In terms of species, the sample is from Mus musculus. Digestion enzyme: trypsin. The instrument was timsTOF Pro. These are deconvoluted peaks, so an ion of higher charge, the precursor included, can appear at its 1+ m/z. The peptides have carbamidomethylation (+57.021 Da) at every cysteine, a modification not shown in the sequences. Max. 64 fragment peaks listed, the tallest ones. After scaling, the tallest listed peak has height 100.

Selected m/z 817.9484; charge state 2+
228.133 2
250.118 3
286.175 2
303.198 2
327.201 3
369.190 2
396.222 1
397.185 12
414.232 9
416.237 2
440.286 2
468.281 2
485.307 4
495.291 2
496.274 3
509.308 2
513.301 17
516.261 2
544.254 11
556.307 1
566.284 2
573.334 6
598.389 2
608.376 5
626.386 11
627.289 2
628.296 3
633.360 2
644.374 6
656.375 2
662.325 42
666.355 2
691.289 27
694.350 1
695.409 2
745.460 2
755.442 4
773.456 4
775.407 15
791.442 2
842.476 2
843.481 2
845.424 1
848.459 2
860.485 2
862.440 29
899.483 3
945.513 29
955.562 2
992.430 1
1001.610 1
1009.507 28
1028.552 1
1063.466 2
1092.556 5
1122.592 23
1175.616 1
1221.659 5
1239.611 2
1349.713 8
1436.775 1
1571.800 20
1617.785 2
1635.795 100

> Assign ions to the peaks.
662.325: y5
775.407: y6
862.440: y7
1009.507: y8
1122.592: y9
1221.659: y10
1349.713: y11
286.175: b3
414.232: b4
513.301: b5
626.386: b6
773.456: b7
860.485: b8
666.355: y11-18^2
396.222: b4-18
495.291: b5-18
496.274: b5-17
608.376: b6-18
755.442: b7-18
842.476: b8-18
955.562: b9-18
485.307: a5
598.389: a6
745.460: a7
228.133: internal-VQ
327.201: internal-VVQ
440.286: internal-VQVL

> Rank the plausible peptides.
SVVQVLFSIPDFQR
Chance of being right: 0.99

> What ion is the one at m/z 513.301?
Ion: b5. m/z: 513.301. Corresponds to the first 5 residues (SVVQV), charge 1+.